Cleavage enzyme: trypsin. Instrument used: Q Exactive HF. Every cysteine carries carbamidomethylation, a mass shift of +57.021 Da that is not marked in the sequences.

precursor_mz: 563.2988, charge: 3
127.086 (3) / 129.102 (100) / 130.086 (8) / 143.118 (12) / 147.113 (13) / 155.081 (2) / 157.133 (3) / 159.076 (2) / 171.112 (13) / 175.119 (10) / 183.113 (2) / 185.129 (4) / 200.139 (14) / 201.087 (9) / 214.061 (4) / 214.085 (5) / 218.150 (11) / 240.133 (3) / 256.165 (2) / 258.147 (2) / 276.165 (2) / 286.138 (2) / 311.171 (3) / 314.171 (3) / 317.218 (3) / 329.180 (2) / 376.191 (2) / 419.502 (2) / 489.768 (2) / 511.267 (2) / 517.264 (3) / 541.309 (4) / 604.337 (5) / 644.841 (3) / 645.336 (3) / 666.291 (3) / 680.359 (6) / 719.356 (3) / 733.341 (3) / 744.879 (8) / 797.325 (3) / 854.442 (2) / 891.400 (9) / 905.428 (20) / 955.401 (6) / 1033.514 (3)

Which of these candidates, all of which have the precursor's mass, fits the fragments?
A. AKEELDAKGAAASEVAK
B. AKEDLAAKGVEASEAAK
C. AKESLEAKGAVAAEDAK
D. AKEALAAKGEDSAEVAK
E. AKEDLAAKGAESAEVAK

Answer: D

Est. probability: 99%
Explained peaks:
mz,ion
129.102,y1-H2O
905.428,y9
200.139,b2
147.113,y1
218.150,y2
744.879,y15^2
130.086,y1-NH3
680.359,y14^2
604.337,y6
311.171,b3-H2O
719.356,y7
1033.514,y10
317.218,y3
314.171,EAL internal
517.264,y10^2
645.336,y13^2 M+1
644.841,y13^2
329.180,b3
183.113,b2-NH3
256.165,ALA internal